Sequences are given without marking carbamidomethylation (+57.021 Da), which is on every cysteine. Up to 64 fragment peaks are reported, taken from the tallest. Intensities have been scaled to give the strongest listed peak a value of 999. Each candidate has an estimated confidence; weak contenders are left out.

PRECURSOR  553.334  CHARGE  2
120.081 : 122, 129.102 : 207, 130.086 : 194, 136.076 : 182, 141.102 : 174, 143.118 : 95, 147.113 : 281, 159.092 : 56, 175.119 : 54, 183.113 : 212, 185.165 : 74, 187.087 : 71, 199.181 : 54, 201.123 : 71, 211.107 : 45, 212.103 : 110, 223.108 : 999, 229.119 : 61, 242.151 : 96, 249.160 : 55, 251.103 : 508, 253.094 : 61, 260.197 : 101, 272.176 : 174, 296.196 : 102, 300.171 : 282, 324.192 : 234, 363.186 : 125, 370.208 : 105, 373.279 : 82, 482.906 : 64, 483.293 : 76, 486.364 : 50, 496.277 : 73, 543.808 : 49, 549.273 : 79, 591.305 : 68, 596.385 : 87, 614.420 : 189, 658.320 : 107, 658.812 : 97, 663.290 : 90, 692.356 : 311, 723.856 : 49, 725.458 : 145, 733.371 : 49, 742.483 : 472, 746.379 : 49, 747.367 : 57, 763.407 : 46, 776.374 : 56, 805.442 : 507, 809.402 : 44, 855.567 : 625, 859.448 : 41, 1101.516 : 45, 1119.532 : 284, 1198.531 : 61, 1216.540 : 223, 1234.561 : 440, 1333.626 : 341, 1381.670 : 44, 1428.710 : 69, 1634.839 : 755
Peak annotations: y1 +K (147.113); y2 +L (260.197); y3 +I (373.279); y4 +I (486.364); y5 +Q (614.420); y6 +Q (742.483); y7 +I (855.567); b2 +SY (251.103); y1-H2O (129.102); y1-NH3 (130.086); y6-NH3 (725.458); a2 (223.108); internal IQQ (370.208); internal IQQI (483.293); imm. Y (136.076)
Peptide call: SYIQQIILK (prob. 0.99)
Chemical formula: C52H88N12O14
Cleavages seen: 7 of 8
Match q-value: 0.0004
Order taken from the database: S1-Y2

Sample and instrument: The sample was obtained from Arabidopsis thaliana. The proteins had been digested by trypsin. What were the spectra measured on? Q Exactive HF. The peak lists were processed by MaxQuant, which moves fragments of known charge to their 1+ m/z.